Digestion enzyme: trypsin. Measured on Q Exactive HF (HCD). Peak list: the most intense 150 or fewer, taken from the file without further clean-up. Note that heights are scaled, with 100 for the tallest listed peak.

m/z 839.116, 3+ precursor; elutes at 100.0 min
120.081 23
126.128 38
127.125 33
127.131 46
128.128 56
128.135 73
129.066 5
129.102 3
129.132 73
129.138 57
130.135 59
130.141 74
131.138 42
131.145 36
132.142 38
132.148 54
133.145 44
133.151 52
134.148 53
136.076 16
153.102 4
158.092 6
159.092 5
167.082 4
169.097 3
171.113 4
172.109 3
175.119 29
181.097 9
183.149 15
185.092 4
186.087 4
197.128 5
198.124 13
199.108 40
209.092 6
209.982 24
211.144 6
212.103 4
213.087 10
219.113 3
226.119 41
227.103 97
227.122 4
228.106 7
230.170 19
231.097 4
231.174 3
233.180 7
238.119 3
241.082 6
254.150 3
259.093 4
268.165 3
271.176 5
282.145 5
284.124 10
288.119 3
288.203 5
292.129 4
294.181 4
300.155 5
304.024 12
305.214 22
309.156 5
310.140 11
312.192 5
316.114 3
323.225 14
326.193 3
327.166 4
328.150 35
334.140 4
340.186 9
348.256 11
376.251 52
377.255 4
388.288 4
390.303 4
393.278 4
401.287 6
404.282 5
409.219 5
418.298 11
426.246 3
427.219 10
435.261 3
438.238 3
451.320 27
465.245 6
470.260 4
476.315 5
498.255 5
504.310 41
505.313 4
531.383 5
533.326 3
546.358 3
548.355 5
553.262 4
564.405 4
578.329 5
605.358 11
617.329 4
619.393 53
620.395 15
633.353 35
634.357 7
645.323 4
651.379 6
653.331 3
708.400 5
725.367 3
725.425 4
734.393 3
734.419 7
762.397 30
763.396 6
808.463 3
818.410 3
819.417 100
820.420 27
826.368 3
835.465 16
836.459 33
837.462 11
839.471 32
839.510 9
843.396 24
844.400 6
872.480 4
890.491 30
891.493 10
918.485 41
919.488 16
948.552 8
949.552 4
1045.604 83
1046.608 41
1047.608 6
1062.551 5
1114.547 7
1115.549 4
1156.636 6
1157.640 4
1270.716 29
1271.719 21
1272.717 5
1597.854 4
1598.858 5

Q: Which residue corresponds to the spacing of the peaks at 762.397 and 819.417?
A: For a gap of 57.020, the match is glycine (G), with residue mass 57.021.

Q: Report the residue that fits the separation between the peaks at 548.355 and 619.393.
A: The gap equals 71.038 and corresponds to alanine (A), which has a residue mass of 71.037.

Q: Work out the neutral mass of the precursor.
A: Computed: 2514.326 Da. Method: (m/z − 1.00728) × 3.

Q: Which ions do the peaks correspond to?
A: 175.119 y1 +R, 288.203 y2 +L, 401.287 y3 +L, 548.355 y4 +F, 619.393 y5 +A, 734.419 y6 +D, 835.465 y7 +T, 948.552 y8 +L, 1045.604 y9 +P, 1270.716 y11 +PQ, 1597.854 y14 +PET, 376.251 b1 +[TMTpro]-A, 504.310 b2 +Q, 633.353 b3 +E, 762.397 b4 +E, 819.417 b5 +G, 918.485 b6 +V, 158.092 y1-NH3, 271.176 y2-NH3, 1156.636 y10-NH3, 578.329 y10-H2O²⁺, 348.256 a1, 476.315 a2, 605.358 a3, 890.491 a6, 171.113 int(TP-CO), 181.097 int(TP-H2O), 183.149 int(PL-CO), 197.128 int(VP), 198.124 int(PQ-CO), 199.108 int(TP), 209.092 int(PE-H2O), 211.144 int(PL), 213.087 int(ET-H2O), 219.113 int(AF), 226.119 int(PQ), 227.103 int(PE), 231.097 int(ET), 241.082 int(EE-H2O), 254.150 int(GVP), 259.093 int(EE), 288.119 int(TDA), 294.181 int(PLT-H2O), 309.156 int(TPQ-H2O), 310.140 int(PET-H2O), 312.192 int(PLT), 316.114 int(EEG), 327.166 int(TPQ), 328.150 int(PET), 334.140 int(DAF), 427.219 int(VPET), 498.255 int(PLTDA), 553.262 int(PETPQ), 645.323 int(PLTDAF), 120.081 imm(F), 305.214 cleaved tag, 126.128 tag reporter, 127.125 tag reporter, 127.131 tag reporter, 128.128 tag reporter, 128.135 tag reporter, 129.132 tag reporter, 129.138 tag reporter, 130.135 tag reporter, 130.141 tag reporter, 131.138 tag reporter, 131.145 tag reporter, 132.142 tag reporter, 132.148 tag reporter, 133.145 tag reporter, 133.151 tag reporter, 134.148 tag reporter, 227.122 int(PQ)+i, 228.106 int(PE)+i, 377.255 b1+i, 505.313 b2+i, 620.395 y5+i, 634.357 b3+i, 763.396 b4+i, 820.420 b5+i, 891.493 a6+i, 919.488 b6+i, 949.552 y8+i, 1046.608 y9+i, 1047.608 y9+2i, 1157.640 y10-NH3+i, 1271.719 y11+i, 1272.717 y11+2i, 1598.858 y14+i

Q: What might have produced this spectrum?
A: [TMTpro]-AQEEGVPETPQPLTDAFLLR
Estimated confidence: 0.99

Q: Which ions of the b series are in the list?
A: b1, b2, b3, b4, b5 and b6.

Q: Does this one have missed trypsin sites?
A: None.

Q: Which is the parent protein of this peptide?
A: Alpha-tocopherol transfer protein (Ttpa, P41034), residues 35 to 54.

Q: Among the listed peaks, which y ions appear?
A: y1, y2, y3, y4, y5, y6, y7, y8, y9, y11 and y14.